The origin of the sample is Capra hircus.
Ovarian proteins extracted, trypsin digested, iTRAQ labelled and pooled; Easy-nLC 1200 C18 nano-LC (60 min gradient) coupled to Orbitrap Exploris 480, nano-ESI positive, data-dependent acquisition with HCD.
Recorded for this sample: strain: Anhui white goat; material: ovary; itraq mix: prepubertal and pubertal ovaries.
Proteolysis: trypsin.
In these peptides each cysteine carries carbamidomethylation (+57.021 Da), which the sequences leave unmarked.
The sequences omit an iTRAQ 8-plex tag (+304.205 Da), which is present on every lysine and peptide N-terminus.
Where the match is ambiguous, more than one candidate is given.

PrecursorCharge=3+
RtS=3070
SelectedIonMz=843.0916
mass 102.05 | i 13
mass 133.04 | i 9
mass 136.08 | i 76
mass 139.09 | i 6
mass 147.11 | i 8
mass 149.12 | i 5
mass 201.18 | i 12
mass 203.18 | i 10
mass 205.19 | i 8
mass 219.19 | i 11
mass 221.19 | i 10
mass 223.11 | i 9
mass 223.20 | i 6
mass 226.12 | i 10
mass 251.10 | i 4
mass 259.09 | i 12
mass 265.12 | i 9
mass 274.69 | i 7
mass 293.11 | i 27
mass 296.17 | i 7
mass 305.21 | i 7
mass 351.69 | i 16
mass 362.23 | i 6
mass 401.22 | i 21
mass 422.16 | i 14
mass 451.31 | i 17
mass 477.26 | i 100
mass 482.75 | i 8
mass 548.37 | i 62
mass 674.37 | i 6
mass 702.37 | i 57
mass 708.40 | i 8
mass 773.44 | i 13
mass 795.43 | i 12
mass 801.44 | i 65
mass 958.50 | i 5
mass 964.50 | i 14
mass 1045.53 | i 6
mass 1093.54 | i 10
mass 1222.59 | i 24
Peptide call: GDPQVYEELFSYSCPK
Match probability: 99%
Modified residues: only the fixed ones
Calculated monoisotopic mass: 2526.2562 Da
Share of listed intensity explained: 83%
Neutral mass: 2526.253 Da
Identified fragments:
102.05 immonium E
133.04 immonium C(cam)
136.08 immonium Y
223.11 int SY-CO
226.12 int PQ
251.10 int SY
259.09 int EE
265.12 int YE-CO
274.69 y2++
293.11 int YE
305.21 tag ion
362.23 b1
422.16 int YEE
451.31 y1
477.26 b2
548.37 y2
674.37 a4
702.37 b4
708.40 y3
773.44 a5
795.43 y4
801.44 b5
958.50 y5
964.50 b6
1045.53 y6
1093.54 b7
1222.59 b8